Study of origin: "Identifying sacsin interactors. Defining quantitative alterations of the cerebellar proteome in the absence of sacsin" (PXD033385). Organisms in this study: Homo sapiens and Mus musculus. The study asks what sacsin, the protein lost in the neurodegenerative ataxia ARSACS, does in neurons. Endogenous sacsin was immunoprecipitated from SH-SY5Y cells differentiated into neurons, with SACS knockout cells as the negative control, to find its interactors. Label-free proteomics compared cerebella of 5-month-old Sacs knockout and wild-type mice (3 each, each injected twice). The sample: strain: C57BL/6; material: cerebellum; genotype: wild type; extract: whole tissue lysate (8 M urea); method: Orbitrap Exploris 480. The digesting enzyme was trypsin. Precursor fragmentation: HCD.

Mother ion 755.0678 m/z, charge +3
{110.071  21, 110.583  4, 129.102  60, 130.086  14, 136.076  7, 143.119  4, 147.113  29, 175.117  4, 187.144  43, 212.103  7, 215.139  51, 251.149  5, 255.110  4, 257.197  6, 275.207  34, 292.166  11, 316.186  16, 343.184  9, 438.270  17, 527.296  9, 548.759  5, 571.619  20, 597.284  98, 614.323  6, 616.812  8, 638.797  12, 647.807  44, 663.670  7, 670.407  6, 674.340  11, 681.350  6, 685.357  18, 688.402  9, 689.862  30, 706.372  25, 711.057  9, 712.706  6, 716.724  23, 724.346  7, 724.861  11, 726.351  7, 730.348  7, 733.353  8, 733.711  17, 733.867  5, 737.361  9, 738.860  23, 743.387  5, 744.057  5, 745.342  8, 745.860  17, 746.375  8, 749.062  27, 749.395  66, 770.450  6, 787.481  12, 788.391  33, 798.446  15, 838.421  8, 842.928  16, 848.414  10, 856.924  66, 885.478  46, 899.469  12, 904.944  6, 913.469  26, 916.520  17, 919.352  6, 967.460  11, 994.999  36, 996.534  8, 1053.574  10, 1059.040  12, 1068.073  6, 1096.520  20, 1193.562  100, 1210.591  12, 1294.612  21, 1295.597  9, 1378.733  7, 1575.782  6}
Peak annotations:
  147.11 y1
  275.21 y2
  438.27 y3
  787.48 y6
  916.52 y7
  1053.57 y8
  527.30 y8^2+
  1378.73 y11
  689.86 y11^2+
  996.53 y17^2+
  716.72 y18^3+
  614.32 b5
  685.36 b6
  343.18 b6^2+
  798.45 b7
  885.48 b8
  674.34 b12^2+
  738.86 b13^2+
  1575.78 b14
  788.39 b14^2+
  856.92 b15^2+
  913.47 b16^2+
  995.00 b17^2+
  1059.04 b18^2+
  129.10 y1-H2O
  130.09 y1-NH3
  257.20 y2-H2O
  770.45 y6-NH3
  681.35 y11-NH3^2+
  724.86 y12-NH3^2+
  255.11 b2-NH3
  730.35 b13-NH3^2+
  848.41 b15-NH3^2+
  904.94 b16-NH3^2+
  749.06 precursor-H2O^3+
  749.40 precursor-NH3^3+
  212.10 internal PN
  251.15 internal HI
  292.17 internal YK
  110.07 Imm-H
  136.08 Imm-Y
Top candidate: DRTQIALSPNNHEVHIYKK, high, 99%
Modifications: none
Precursor mass error: -2.4 ppm
Intensity explained: 53%
Measured neutral mass: 2262.182 Da